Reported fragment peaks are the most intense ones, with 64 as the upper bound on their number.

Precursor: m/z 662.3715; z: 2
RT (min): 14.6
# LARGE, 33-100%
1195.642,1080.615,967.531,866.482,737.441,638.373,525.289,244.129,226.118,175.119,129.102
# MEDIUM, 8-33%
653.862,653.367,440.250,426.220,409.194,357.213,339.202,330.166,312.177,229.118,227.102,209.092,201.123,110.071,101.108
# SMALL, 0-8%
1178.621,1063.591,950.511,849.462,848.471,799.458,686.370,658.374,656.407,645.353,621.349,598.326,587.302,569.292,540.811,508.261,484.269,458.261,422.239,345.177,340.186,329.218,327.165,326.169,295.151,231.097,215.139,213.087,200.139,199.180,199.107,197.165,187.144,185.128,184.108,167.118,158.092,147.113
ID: KDLTEVLVNHR
Estimated confidence: near certain, 99%
Modifications: none
Elemental formula: C57H98N18O18
Calculated mass: 1322.7306 Da
Cleavages seen: 10 of 10
Ions assigned: y1 at 175.119 | y2 at 312.177 | y3 at 426.220 | y4 at 525.289 | y5 at 638.373 | y6 at 737.441 | y7 at 866.482 | y8 at 967.531 | y8²⁺ at 484.269 | y9 at 1080.615 | y9²⁺ at 540.811 | y10 at 1195.642 | y10²⁺ at 598.326 | b2 at 244.129 | b3 at 357.213 | b4 at 458.261 | b5 at 587.302 | b6 at 686.370 | b7 at 799.458 | y1-NH3 at 158.092 | y2-NH3 at 295.151 | y3-NH3 at 409.194 | y4-NH3 at 508.261 | y5-NH3 at 621.349 | y7-H2O at 848.471 | y7-NH3 at 849.462 | y8-NH3 at 950.511 | y9-NH3 at 1063.591 | y10-NH3 at 1178.621 | b2-H2O at 226.118 | b2-NH3 at 227.102 | b3-H2O at 339.202 | b3-NH3 at 340.186 | b4-H2O at 440.250 | b5-H2O at 569.292 | a1 at 101.108 | a3 at 329.218 | a6 at 658.374 | precursor-H2O²⁺ at 653.367 | precursor-NH3²⁺ at 653.862 | LT-CO internal at 187.144 | DL-CO internal at 201.123 | TE-H2O internal at 213.087 | LT internal at 215.139 | DL internal at 229.118 | TE internal at 231.097 | DLT internal at 330.166 | imm. H at 110.071

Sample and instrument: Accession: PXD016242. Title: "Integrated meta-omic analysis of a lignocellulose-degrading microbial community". Conditions of this sample: organism: SEM1b microbial consortium (Ruminiclostridium thermocellum, Coprothermobacter proteolyticus, Methanothermobacter thermautotrophicus and others); material: cells from culture; medium: spruce cellulose medium; time: 13 h. Digest: trypsin. MS/MS on Q Exactive, fragmentation by HCD.